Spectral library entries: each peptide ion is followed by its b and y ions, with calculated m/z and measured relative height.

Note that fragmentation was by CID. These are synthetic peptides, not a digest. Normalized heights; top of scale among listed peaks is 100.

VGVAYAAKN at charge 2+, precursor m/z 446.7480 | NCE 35
133.06; 23 y1
157.10; 9 b2
256.17; 30 b3
261.16; 22 y2
283.65; 4 y5^2+
319.17; 1 y6^2+
327.20; 35 b4
332.19; 24 y3
368.70; 31 y7^2+
380.72; 14 b8^2+
403.23; 53 y4
490.27; 29 b5
561.30; 25 b6
566.29; 80 y5
632.34; 29 b7
637.33; 86 y6
736.40; 26 y7
760.44; 100 b8
793.42; 21 y8

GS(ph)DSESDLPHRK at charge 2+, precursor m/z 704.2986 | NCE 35
225.03; 6 b2
303.21; 6 y2
383.22; 4 y6^2+
426.74; 1 y7^2+
427.09; 8 b4
440.27; 20 y3
491.26; 3 y8^2+
534.78; 97 y9^2+
537.33; 66 y4
553.20; 6 b10^2+
556.13; 20 b5
592.29; 76 y10^2+
631.25; 31 b11^2+
643.16; 3 b6
650.41; 100 y5
675.79; 10 y11^2+
758.19; 21 b7
765.44; 7 y6
852.47; 17 y7
871.27; 14 b8
968.32; 1 b9
981.51; 69 y8
1068.54; 2 y9
1105.38; 6 b10
1261.48; 5 b11

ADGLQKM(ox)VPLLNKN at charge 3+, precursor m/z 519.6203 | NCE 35
244.09; 3 b3
349.71; 72 y6^2+
357.18; 3 b4
375.20; 10 y3
380.69; 14 b7^2+
399.25; 7 y7^2+
430.22; 66 b8^2+
472.77; 10 y8^2+
478.75; 17 b9^2+
485.24; 10 b5
488.28; 45 y4
535.29; 17 b10^2+
536.81; 7 y9^2+
591.83; 10 b11^2+
601.37; 21 y5
613.33; 7 b6
648.85; 10 b12^2+
657.38; 10 y11^2+
685.89; 14 y12^2+
698.42; 100 y6
712.90; 21 b13^2+
760.37; 14 b7
859.43; 34 b8

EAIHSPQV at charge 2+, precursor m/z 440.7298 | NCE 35
201.09; 6 b2
226.12; 24 b4^2+
246.14; 18 y2
269.63; 1 b5^2+
318.16; 25 b6^2+
340.69; 15 y6^2+
343.20; 42 y3
376.21; 4 y7^2+
382.19; 100 b7^2+
430.23; 7 y4
451.23; 4 b4
538.26; 7 b5
567.29; 4 y5
635.31; 8 b6
680.37; 12 y6
763.37; 25 b7

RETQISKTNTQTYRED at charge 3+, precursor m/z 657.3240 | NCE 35
258.13; 1 b4^2+
263.09; 1 y2
286.15; 4 b2
358.19; 4 b6^2+
387.20; 5 b3
419.19; 16 y3
422.24; 2 b7^2+
456.71; 3 y7^2+
472.76; 32 b8^2+
515.26; 34 b4
529.78; 23 b9^2+
564.25; 19 y9^2+
580.31; 8 b10^2+
582.25; 40 y4
628.34; 100 b5
644.34; 5 b11^2+
671.82; 6 y11^2+
683.30; 78 y5
694.86; 3 b12^2+
715.37; 73 b6
728.36; 2 y12^2+
776.39; 6 b13^2+
792.39; 2 y13^2+
811.36; 50 y6
842.91; 2 y14^2+
843.47; 92 b7
854.44; 5 b14^2+
907.43; 8 y15^2+
912.41; 56 y7
918.96; 4 b15^2+
944.52; 4 b8
1026.45; 45 y8
1058.56; 3 b9
1127.50; 44 y9
1255.59; 2 y10
1342.62; 3 y11